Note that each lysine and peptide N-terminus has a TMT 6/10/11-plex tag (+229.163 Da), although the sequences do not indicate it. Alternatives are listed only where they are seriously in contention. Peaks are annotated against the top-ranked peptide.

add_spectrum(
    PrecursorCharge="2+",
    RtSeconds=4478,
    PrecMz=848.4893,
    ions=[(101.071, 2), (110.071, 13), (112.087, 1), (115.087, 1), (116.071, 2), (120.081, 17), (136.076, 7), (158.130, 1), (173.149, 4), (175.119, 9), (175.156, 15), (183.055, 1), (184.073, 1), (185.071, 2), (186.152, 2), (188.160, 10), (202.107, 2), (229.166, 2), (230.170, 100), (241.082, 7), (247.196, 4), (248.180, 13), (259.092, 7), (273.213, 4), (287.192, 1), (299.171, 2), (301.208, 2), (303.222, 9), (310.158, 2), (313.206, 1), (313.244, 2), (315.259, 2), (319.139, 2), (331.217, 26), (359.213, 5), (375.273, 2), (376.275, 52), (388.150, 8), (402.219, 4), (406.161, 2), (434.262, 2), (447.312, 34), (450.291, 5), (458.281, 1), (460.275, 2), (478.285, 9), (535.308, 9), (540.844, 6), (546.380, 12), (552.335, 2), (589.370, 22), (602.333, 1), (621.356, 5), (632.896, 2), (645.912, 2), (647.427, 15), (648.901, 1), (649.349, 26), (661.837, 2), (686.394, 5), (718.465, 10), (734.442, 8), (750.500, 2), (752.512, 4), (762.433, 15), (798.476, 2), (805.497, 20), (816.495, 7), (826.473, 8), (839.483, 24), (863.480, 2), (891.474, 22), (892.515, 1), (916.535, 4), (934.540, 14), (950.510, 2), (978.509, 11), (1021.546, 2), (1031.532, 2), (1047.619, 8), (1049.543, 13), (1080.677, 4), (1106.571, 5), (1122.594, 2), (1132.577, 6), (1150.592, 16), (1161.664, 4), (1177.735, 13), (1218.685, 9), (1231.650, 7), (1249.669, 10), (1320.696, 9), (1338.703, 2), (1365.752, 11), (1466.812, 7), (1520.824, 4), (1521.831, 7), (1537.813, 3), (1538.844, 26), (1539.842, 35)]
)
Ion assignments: 120.081 = imm(F); 230.170 = whole tag; 303.222 = a1; 319.139 = int(FGN); 331.217 = b1; 376.275 = y1; 447.312 = y2; 450.291 = a2; 460.275 = b2-H2O; 478.285 = b2; 535.308 = b3; 546.380 = y3; 621.356 = a4; 647.427 = y4; 649.349 = b4; 718.465 = y5; 734.442 = a5; 762.433 = b5; 805.497 = y6; 839.483 = parent-H2O++; 863.480 = a6; 891.474 = b6; 916.535 = y7-H2O; 934.540 = y7; 950.510 = a7; 978.509 = b7; 1021.546 = a8; 1031.532 = b8-H2O; 1047.619 = y8; 1049.543 = b8; 1122.594 = a9; 1132.577 = b9-H2O; 1150.592 = b9; 1161.664 = y9; 1218.685 = y10; 1231.650 = b10-H2O; 1249.669 = b10; 1320.696 = b11; 1365.752 = y11
First choice: TFGNLESATVAK
Estimated confidence: near certain
Chemical formula: C70[13C]8H128N16[15N]2O23
Monoisotopic mass: 1694.9609 Da
Mass error: +1.9 ppm
Explained intensity: 63%
Cleavages seen: 11 of 11
From protein: RNA-binding protein, putative (PF3D7_1360900.1, C0H5J5)
Protein positions: 138-149
Measured neutral mass: 1694.964 Da

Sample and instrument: In terms of species, the sample is from Plasmodium falciparum. The peptides come from proteins digested with trypsin.